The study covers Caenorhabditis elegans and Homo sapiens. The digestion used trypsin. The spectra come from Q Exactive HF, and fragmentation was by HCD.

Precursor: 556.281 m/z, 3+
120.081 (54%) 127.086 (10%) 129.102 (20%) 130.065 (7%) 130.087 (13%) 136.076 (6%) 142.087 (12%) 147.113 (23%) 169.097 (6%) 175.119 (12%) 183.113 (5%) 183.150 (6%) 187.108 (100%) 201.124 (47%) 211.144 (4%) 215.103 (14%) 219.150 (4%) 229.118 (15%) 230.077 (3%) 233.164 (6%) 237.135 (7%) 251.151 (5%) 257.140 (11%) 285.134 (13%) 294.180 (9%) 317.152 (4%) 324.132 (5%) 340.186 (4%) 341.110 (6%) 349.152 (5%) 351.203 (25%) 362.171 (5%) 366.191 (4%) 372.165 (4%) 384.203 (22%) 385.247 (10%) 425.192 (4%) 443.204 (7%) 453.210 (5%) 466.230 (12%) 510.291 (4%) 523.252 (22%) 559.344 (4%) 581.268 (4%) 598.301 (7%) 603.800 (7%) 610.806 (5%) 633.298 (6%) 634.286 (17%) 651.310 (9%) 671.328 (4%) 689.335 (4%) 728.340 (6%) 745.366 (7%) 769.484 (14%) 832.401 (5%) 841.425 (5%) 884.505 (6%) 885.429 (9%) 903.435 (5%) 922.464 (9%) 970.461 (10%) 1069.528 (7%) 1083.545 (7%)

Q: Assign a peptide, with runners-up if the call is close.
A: IFADHLELFQYDR - almost certain, 99%

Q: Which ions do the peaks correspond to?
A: 120.081 immonium F | 136.076 immonium Y | 175.119 y1 | 233.164 a2 | 340.186 b6-H2O 2+ | 453.210 y3 | 581.268 y4 | 610.806 y9 2+ | 728.340 y5 | 841.425 y6 | 970.461 y7 | 1083.545 y8